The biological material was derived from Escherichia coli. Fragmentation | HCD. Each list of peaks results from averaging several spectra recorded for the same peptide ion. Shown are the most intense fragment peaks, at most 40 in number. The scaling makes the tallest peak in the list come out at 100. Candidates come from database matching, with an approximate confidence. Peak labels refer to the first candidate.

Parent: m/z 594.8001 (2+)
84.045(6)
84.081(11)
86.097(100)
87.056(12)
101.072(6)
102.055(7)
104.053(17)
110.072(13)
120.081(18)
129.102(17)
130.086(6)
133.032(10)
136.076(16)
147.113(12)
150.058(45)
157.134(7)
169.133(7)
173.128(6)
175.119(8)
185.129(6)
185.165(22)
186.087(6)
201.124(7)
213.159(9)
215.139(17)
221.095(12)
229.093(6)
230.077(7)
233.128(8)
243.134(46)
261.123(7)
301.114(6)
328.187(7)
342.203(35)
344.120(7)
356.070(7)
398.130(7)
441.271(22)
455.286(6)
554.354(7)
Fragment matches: imm. E-H2O 84.045 | imm. L/I 86.097 | imm. N 87.056 | imm. E 102.055 | imm. M 104.053 | y1 150.058 | internal IA-CO 157.134 | internal IA 185.129 | internal VI-CO 185.165 | internal AN 186.087 | internal VI 213.159 | a2 215.139 | y2 221.095 | internal NN 229.093 | internal ND 230.077 | b2 243.134 | internal NDA 301.114 | internal EVV 328.187 | b3 342.203 | internal NND 344.120 | b4 441.271 | b5 554.354
Rank 1: IEVVIANNDAM (prob. 0.99)
PTMs: none; Elemental formula: C50H85N13O18S; Bonds covered: 6 of 10; From protein: D-galactose/methyl-galactoside binding periplasmic protein MglB (mglB, P0AEE5); Taxon: Escherichia coli; Order taken from the database: I1-E2, A6-D9